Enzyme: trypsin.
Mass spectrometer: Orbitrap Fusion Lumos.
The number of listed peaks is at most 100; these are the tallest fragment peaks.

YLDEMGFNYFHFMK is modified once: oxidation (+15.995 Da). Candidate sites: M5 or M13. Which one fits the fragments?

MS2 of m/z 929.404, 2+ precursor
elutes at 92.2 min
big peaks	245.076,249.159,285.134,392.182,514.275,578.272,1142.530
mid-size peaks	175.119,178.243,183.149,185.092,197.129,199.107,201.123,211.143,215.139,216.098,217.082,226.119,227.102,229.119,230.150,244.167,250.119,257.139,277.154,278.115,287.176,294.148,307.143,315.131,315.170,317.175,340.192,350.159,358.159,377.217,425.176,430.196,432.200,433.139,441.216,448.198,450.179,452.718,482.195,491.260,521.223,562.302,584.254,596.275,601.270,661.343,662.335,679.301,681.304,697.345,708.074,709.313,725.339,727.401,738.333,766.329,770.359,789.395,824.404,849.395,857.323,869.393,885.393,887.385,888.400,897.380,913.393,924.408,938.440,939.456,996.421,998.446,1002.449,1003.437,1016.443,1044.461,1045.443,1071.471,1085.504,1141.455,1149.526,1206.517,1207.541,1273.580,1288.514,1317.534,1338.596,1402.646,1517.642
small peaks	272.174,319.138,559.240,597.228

The evidence from y3 at 441.216, y4 at 578.272 and y5 at 725.339 fits M13 and not M5. M13 is the site: YLDEMGFNYFHFM(ox)K.

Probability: 0.99
Marked peaks:
y2-CH4SO	230.150
a2	249.159
b2	277.154
y2	294.148
GFN internal	319.138
LDE internal	358.159
y3-CH4SO	377.217
b3	392.182
FHF internal	432.200
DEMG internal	433.139
y3	441.216
YFH internal	448.198
MGFN internal	450.179
y4-CH4SO	514.275
b4	521.223
y4	578.272
y5-CH4SO	661.343
y5	725.339
y6-CH4SO	824.404
y6	888.400
y7	1002.449
y8	1149.526
y9	1206.517
y10-CH4SO	1273.580
y12-CH4SO	1517.642